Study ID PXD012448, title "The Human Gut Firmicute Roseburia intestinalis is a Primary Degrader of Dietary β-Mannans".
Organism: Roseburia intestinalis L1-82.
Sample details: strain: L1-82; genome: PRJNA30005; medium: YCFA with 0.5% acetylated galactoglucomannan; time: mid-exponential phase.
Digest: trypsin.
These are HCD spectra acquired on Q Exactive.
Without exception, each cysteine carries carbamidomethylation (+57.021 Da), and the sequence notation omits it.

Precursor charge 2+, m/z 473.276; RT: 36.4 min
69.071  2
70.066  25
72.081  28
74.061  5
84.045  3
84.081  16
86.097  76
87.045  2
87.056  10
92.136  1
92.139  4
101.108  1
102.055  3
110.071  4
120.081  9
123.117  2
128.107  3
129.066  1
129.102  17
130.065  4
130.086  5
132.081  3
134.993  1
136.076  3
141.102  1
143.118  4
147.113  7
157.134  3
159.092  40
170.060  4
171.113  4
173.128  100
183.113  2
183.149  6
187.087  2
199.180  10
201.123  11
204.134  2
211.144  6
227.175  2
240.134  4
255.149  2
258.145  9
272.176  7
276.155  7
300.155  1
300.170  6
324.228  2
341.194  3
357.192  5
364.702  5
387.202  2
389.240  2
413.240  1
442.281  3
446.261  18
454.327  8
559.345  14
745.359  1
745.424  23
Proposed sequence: SLWLGLEK 99%
Chemical formula: C45H72N10O12
Matched intensity: 70%
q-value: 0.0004
Order not shown by the fragments: S1-L2
Assigned peaks:
69.071  2 none
70.066  25 none
72.081  28 none
74.061  5 none
84.045  3 immonium E-H2O
84.081  16 immonium K-NH3
86.097  76 immonium L/I
87.045  2 none
87.056  10 none
92.136  1 none
92.139  4 none
101.108  1 immonium K
102.055  3 immonium E
110.071  4 none
120.081  9 none
123.117  2 none
128.107  3 none
129.066  1 none
129.102  17 y1-H2O
130.065  4 none
130.086  5 y1-NH3
132.081  3 none
134.993  1 none
136.076  3 none
141.102  1 none
143.118  4 internal LG-CO
147.113  7 y1
157.134  3 none
159.092  40 immonium W
170.060  4 none
171.113  4 internal LG
173.128  100 a2
183.113  2 b2-H2O
183.149  6 none
187.087  2 none
199.180  10 none
201.123  11 b2
204.134  2 none
211.144  6 none
227.175  2 none
240.134  4 none
255.149  2 none
258.145  9 y2-H2O
272.176  7 internal LW-CO
276.155  7 y2
300.155  1 internal GLE
300.170  6 internal LW
324.228  2 none
341.194  3 none
357.192  5 internal WLG
364.702  5 y6-NH3++
387.202  2 b3
389.240  2 y3
413.240  1 internal LGLE
442.281  3 none
446.261  18 y4
454.327  8 none
559.345  14 y5
745.359  1 none
745.424  23 y6